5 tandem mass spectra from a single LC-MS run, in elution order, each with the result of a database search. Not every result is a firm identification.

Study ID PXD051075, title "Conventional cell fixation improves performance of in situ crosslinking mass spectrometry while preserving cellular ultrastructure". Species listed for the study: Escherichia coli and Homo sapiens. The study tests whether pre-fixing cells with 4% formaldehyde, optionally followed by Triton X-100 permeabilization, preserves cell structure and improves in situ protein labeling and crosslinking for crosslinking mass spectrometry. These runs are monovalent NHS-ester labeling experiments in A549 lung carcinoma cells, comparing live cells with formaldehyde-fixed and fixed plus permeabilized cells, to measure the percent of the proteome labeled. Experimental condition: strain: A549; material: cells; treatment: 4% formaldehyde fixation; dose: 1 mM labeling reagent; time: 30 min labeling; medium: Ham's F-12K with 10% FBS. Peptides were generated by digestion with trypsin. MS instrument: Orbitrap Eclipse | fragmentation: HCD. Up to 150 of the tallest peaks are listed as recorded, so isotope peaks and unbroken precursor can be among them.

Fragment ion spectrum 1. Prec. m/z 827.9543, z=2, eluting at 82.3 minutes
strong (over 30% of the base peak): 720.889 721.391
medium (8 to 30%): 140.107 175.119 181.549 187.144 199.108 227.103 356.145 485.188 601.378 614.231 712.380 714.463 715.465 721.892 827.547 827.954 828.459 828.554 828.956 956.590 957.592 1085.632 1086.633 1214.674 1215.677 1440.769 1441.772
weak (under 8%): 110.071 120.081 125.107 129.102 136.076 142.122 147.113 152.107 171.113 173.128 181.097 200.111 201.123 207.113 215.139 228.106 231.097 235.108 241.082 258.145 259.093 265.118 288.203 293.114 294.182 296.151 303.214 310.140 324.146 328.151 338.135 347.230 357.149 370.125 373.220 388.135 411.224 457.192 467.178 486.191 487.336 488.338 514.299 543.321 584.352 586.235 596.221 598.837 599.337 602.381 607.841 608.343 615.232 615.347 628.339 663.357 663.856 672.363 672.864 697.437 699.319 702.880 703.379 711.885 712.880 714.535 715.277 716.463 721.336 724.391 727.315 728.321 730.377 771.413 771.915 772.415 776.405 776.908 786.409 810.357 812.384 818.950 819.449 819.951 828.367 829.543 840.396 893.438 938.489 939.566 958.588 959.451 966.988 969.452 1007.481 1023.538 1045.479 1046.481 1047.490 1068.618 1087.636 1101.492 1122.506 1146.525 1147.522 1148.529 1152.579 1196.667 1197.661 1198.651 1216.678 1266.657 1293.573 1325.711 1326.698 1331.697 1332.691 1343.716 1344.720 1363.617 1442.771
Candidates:
- LTPEEEEILNK[+56.0262]KR [high]
Fragment matches: 171.113 TP-CO internal, 175.119 y1, 181.097 TP-H2O internal, 187.144 a2, 199.108 TP internal, 200.111 TP internal M+1, 215.139 b2, 227.103 PE internal, 228.106 PE internal M+1, 231.097 EE-CO internal, 241.082 EE-H2O internal, 259.093 EE internal, 294.182 b3-H2O, 303.214 y2, 310.140 TPE-H2O internal, 328.151 TPE internal, 338.135 PEE-H2O internal, 356.145 PEE internal, 357.149 PEE internal M+1, 370.125 EEE-H2O internal, 388.135 EEE internal, 457.192 TPEE internal, 485.188 PEEE internal, 486.191 PEEE internal M+1, 487.336 y3, 488.338 y3 M+1, 543.321 y8++, 584.352 y4-NH3, 598.837 y9-H2O++, 599.337 y9-H2O++ M+1, 601.378 y4, 602.381 y4 M+1, 607.841 y9++, 608.343 y9++ M+1, 614.231 PEEEE internal, 615.232 PEEEE internal M+1, 663.357 y10-H2O++, 663.856 y10-NH3++, 672.363 y10++, 672.864 y10++ M+1, 697.437 y5-NH3, 699.319 b6, 711.885 y11-H2O++, 712.380 y11-NH3++, 712.880 y11-NH3++ M+1, 714.463 y5, 715.465 y5 M+1, 716.463 y5 M+2, 720.889 y11++, 721.391 y11++ M+1, 721.892 y11++ M+2, 727.315 PEEEEI internal, 728.321 PEEEEI internal M+1, 771.413 y12++, 771.915 y12++ M+1, 772.415 y12++ M+2, 810.357 b7-H2O, 818.950 prec-H2O++, 819.449 prec-NH3++, 819.951 prec-NH3++ M+1, 827.954 prec++, 828.459 prec++ M+1, 828.956 prec++ M+2, 939.566 y7-NH3, 956.590 y7, 957.592 y7 M+1, 958.588 y7 M+2, 1085.632 y8, 1086.633 y8 M+1, 1087.636 y8 M+2, 1196.667 y9-H2O, 1197.661 y9-H2O M+1, 1214.674 y9, 1215.677 y9 M+1, 1216.678 y9 M+2, 1325.711 y10-H2O, 1326.698 y10-NH3, 1343.716 y10, 1344.720 y10 M+1, 1440.769 y11, 1441.772 y11 M+1, 1442.771 y11 M+2

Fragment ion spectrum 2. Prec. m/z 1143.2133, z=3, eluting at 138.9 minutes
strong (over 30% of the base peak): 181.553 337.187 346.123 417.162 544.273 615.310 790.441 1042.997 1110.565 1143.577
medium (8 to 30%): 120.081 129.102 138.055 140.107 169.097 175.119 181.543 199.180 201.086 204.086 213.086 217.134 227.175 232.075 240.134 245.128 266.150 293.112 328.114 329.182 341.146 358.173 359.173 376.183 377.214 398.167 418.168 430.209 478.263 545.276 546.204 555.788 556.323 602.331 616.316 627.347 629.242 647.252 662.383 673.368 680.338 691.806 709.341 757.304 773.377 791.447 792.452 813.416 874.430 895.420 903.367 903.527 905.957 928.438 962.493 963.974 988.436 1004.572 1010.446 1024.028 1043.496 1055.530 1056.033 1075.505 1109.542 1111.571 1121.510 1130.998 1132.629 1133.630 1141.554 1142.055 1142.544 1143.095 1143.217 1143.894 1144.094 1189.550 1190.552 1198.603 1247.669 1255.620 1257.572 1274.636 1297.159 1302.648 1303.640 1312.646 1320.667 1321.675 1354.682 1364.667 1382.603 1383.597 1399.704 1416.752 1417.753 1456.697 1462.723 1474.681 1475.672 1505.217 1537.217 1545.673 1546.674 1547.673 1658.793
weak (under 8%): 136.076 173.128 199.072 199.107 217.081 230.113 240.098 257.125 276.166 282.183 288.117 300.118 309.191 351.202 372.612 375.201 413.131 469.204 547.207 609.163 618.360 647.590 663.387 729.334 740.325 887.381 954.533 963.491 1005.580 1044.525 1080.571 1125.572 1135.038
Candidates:
- RLLEDGEDFNLGDALDSSNSM[+15.9949]QTIQK[+56.0262]TTTR [high]
Fragment matches: 120.081 immonium F, 175.119 y1, 276.166 y2, 375.201 FNL internal, 377.214 y3, 478.263 y4, 627.347 b5, 662.383 y5, 663.387 y5 M+1, 729.334 b13-NH3++, 790.441 y6, 791.447 y6 M+1, 813.416 b7, 903.527 y7, 928.438 b8, 1004.572 y8, 1005.580 y8 M+1, 1075.505 b9, 1132.629 y9, 1133.630 y9 M+1, 1143.217 prec+++, 1189.550 b10, 1190.552 b10 M+1, 1416.752 y12-CH4SO, 1417.753 y12-CH4SO M+1, 1462.723 y12-H2O, 1474.681 b13, 1475.672 b13 M+1, 1658.793 b15

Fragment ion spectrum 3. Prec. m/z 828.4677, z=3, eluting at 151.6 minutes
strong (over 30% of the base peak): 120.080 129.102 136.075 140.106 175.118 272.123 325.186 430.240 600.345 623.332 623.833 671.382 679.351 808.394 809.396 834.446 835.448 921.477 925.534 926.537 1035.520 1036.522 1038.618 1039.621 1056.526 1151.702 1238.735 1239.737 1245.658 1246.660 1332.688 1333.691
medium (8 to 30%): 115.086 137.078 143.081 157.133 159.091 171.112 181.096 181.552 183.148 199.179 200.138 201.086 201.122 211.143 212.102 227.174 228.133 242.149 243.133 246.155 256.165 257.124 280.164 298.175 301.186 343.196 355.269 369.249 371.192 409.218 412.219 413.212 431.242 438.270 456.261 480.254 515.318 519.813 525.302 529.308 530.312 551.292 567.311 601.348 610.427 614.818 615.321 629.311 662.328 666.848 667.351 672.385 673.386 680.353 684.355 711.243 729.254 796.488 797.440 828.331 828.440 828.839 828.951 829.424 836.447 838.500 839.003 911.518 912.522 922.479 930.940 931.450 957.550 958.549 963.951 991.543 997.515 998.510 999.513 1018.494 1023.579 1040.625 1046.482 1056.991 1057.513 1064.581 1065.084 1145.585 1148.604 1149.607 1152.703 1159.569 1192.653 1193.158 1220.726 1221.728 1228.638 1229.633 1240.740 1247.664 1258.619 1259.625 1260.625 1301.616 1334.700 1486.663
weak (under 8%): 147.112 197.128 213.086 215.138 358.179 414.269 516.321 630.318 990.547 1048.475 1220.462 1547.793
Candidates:
- KIIAK[+56.0262]GEELLSPLNLEQAAYAR [high]
Fragment matches: 115.086 AA-CO internal, 136.075 immonium Y, 137.078 immonium Y M+1, 143.081 AA internal, 175.118 y1, 183.148 PL-CO internal, 199.179 II-CO internal, 200.138 LN-CO internal, 201.122 LS internal, 211.143 PL internal, 215.138 EL-CO internal, 227.174 II internal, 228.133 LN internal, 242.149 K[+56.0262]G internal, 243.133 EL internal, 246.155 y2, 256.165 AK[+56.0262] internal, 280.164 LSP-H2O internal, 298.175 LSP internal, 325.186 PLN internal, 355.269 b3, 369.249 IAK[+56.0262] internal, 371.192 K[+56.0262]GE internal, 409.218 y3, 412.219 SPLN internal, 438.270 PLNL internal, 480.254 y4, 519.813 b9++, 551.292 y5, 567.311 PLNLE internal, 610.427 b5, 614.818 y11-NH3++, 615.321 y11-NH3++ M+1, 623.332 y11++, 623.833 y11++ M+1, 662.328 y6-NH3, 666.848 y12++, 667.351 y12++ M+1, 679.351 y6, 680.353 y6 M+1, 796.488 b7, 808.394 y7, 809.396 y7 M+1, 835.448 y15-H2O++, 838.500 b15++, 839.003 b15++ M+1, 921.477 y8, 922.479 y8 M+1, 925.534 b8, 926.537 b8 M+1, 1018.494 y9-NH3, 1035.520 y9, 1036.522 y9 M+1, 1038.618 b9, 1039.621 b9 M+1, 1040.625 b9 M+2, 1148.604 y10, 1149.607 y10 M+1, 1151.702 b10, 1152.703 b10 M+1, 1220.726 b11-H2O, 1221.728 b11-H2O M+1, 1228.638 y11-NH3, 1229.633 y11-NH3 M+1, 1238.735 b11, 1239.737 b11 M+1, 1240.740 b11 M+2, 1245.658 y11, 1246.660 y11 M+1, 1247.664 y11 M+2, 1332.688 y12, 1333.691 y12 M+1, 1334.700 y12 M+2

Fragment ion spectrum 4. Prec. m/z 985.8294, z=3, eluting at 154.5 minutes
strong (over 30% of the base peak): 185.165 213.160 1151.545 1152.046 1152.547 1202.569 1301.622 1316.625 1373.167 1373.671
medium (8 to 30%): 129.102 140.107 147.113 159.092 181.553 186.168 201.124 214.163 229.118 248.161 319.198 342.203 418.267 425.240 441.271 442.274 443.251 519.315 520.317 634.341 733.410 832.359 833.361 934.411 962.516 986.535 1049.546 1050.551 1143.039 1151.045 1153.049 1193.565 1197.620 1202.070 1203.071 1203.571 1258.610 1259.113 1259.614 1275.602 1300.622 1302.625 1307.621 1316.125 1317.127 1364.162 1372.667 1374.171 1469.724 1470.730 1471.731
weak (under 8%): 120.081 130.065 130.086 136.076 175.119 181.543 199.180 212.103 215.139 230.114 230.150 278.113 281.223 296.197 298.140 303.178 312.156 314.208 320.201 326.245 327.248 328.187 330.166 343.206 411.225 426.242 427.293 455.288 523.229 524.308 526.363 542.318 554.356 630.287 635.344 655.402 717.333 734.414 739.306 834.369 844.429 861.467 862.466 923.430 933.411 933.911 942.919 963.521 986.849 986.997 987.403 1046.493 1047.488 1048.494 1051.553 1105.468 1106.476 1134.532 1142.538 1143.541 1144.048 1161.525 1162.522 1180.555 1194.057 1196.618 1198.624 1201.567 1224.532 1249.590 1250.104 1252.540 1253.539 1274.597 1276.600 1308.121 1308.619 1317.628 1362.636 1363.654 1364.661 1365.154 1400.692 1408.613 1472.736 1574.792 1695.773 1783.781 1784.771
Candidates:
- VILDLTPNYRGEN[+0.9840]SWFSTQVDTVATK [moderate]
- VILDLTPN[+0.9840]YRGENSWFSTQVDTVATK [very low]
The doubt is over which residue is modified.
Fragment matches (best match): 120.081 immonium F, 129.102 y1-H2O, 130.086 y1-NH3, 136.076 immonium Y, 147.113 y1, 159.092 immonium W, 185.165 a2, 186.168 a2 M+1, 201.124 y4-NH3++, 213.160 b2, 214.163 b2 M+1, 230.150 y2-H2O, 248.161 y2, 312.156 DLT-H2O internal, 319.198 y3, 320.201 y3 M+1, 326.245 b3, 327.248 b3 M+1, 330.166 DLT internal, 342.203 ILD internal, 343.206 ILD internal M+1, 418.267 y4, 441.271 b4, 442.274 b4 M+1, 443.251 LDLT internal, 455.288 ILDL internal, 519.315 y5, 520.317 y5 M+1, 526.363 a5, 554.356 b5, 634.341 y6, 635.344 y6 M+1, 655.402 b6, 717.333 PNYRGE internal, 733.410 y7, 734.414 y7 M+1, 861.467 y8, 862.466 y8 M+1, 962.516 y9, 963.521 y9 M+1, 1049.546 y10, 1050.551 y10 M+1, 1051.553 y10 M+2, 1142.538 y20-NH3++, 1143.039 y20-NH3++ M+1, 1143.541 y20-NH3++ M+2, 1144.048 y20-NH3++ M+3, 1151.045 y20++, 1196.618 y11, 1197.620 y11 M+1, 1198.624 y11 M+2, 1201.567 y21++, 1249.590 y22-NH3++, 1363.654 y24-NH3++, 1364.162 y24-NH3++ M+1, 1364.661 y24-NH3++ M+2, 1365.154 y24-NH3++ M+3, 1469.724 y13, 1470.730 y13 M+1, 1471.731 y13 M+2, 1472.736 y13 M+3, 1695.773 y15-H2O

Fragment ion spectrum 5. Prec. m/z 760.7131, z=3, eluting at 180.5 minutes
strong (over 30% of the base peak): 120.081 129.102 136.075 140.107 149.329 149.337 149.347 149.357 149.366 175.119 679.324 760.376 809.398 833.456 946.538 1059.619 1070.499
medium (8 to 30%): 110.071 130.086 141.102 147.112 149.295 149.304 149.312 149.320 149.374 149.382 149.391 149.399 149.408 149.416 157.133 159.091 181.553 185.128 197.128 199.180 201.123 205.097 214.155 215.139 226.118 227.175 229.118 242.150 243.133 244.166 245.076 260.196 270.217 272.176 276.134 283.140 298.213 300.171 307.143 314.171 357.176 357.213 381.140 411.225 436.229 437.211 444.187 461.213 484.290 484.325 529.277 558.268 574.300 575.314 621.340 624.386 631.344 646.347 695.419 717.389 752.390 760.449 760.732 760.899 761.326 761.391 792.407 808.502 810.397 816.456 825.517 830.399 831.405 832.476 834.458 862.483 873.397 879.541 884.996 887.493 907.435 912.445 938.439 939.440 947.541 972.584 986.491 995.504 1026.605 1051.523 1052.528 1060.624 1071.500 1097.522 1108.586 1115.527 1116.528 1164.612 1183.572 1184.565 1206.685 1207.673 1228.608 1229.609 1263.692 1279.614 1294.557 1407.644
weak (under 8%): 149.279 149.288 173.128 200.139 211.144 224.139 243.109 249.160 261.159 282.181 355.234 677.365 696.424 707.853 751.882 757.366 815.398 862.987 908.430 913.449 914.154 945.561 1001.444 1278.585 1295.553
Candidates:
- DGKTLNDELEIIEGMK[+56.0262]FDR picked at isotope +1 [high]
Fragment matches: 120.081 immonium F, 175.119 y1, 283.140 b3-H2O, 437.211 y3, 461.213 y7-NH3++, 558.268 b10++, 574.300 y9-NH3++, 621.340 y4, 752.390 y5, 760.376 prec+++, 809.398 y6, 810.397 y6 M+1, 873.397 b8, 938.439 y7, 939.440 y7 M+1, 986.491 b9, 995.504 b17++, 1051.523 y8, 1052.528 y8 M+1, 1097.522 b10-H2O, 1115.527 b10, 1116.528 b10 M+1, 1164.612 y9, 1228.608 b11, 1229.609 b11 M+1